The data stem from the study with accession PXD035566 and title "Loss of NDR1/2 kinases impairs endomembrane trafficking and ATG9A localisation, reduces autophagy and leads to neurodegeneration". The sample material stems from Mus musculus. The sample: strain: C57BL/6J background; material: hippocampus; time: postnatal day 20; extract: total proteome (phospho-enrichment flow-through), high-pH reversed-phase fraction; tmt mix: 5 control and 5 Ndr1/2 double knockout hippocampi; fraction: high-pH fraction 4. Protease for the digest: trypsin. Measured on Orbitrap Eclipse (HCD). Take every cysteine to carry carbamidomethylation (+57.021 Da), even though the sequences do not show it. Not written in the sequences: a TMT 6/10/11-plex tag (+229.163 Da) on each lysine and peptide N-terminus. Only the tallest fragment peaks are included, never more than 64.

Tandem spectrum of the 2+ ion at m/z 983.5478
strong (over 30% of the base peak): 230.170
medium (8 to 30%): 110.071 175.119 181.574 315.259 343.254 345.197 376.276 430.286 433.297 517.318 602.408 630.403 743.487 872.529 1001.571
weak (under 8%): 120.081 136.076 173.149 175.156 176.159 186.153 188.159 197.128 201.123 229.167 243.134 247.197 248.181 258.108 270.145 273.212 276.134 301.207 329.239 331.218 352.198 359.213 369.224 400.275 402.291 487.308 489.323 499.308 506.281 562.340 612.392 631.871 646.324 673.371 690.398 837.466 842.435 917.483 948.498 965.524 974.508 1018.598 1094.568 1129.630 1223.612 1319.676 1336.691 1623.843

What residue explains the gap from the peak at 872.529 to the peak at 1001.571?
They sit 129.042 apart, and that matches glutamate (E) (residue mass 129.043).

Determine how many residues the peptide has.
13 amino acid residues.

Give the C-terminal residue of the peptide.
Lysine (K)

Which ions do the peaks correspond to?
230.170: intact tag; 376.276: y1+; 517.318: b3+; 343.254: b1+; 433.297: y2+; 630.403: b4+; 315.259: a1+; 872.529: b6+; 430.286: b2+; 602.408: a4+; 1001.571: b7+; 743.487: b5+; 1129.630: b8+; 837.466: y5+; 562.340: y3+; 489.323: a3+; 120.081: Imm-F; 690.398: y4+; 499.308: b3-H2O+; 1223.612: y8+; 1094.568: y7+; 965.524: y6+; 243.134: int LE; 612.392: b4-H2O+; 1336.691: y9+; 948.498: y6-NH3+; 402.291: a2+; 1623.843: y12+; 1319.676: y9-NH3+; 258.108: int EQ; 673.371: y4-NH3+; 276.134: int QF; 201.123: int SL

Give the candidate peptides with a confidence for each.
ISSLLEEQFQQ[Deamidated]GK (firm)

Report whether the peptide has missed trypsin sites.
Zero.